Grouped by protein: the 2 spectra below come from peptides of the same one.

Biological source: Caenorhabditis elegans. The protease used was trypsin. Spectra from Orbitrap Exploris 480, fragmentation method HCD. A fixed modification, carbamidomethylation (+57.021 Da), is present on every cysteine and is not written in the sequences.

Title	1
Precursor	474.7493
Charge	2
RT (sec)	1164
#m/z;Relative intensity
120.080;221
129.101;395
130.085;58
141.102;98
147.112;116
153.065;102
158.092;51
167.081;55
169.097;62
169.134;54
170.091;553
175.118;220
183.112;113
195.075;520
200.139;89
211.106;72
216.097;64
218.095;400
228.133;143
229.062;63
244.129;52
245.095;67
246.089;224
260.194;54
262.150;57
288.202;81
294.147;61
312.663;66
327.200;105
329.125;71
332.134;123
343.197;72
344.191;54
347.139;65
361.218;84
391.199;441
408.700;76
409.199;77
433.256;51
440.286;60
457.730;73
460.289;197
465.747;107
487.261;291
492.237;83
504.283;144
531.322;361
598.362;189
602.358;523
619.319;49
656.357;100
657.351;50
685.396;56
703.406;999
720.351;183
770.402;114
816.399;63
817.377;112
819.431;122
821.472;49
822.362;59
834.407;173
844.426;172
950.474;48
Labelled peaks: y1 +R at 175.118, y2 +S at 262.150, y3 +V at 361.218, y4 +V at 460.289, y5 +A at 531.322, y6 +A at 602.358, y7 +T at 703.406, b2 +NM at 246.089, b3 +T at 347.139, y1-NH3 at 158.092, y3-NH3 at 344.191, y7-H2O at 685.396, y7-H2O 2+ at 343.197, b2-NH3 at 229.062, b3-H2O at 329.125, a2 at 218.095, precursor-H2O 2+ at 465.747, int TAA at 244.129
Likeliest peptide: NMTAAVVSR
Match probability: 0.99

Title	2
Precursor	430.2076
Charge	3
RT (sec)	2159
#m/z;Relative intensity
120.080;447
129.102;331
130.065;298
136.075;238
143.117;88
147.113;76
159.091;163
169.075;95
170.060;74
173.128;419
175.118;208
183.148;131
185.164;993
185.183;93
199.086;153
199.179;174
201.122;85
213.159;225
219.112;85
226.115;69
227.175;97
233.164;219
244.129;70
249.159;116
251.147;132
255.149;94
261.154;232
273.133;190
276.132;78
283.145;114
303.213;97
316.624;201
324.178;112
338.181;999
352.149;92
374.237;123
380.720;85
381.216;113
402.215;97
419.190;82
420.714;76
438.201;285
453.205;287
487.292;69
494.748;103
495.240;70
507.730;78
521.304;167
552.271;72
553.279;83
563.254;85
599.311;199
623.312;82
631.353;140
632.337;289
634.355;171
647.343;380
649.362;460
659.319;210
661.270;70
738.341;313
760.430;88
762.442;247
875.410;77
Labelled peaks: y1 +R at 175.118, y2 +Y at 338.181, y3 +D at 453.205, y4 +V at 552.271, y5 +A at 623.312, y6 +D at 738.341, y7 +H at 875.410, y7 2+ at 438.201, y8 2+ +L at 494.748, a2 at 273.133, Imm-Y at 136.075, Imm-W at 159.091
Likeliest peptide: NWLHDAVDYR
Match probability: 0.99

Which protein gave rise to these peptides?
BEN domain-containing protein (CELE_F12F6.1, G5EE62).

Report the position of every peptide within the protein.
NWLHDAVDYR (381-390), NMTAAVVSR (840-848).

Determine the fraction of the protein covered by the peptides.
Of the 853 residues in the protein, the peptides cover 19, or 2%.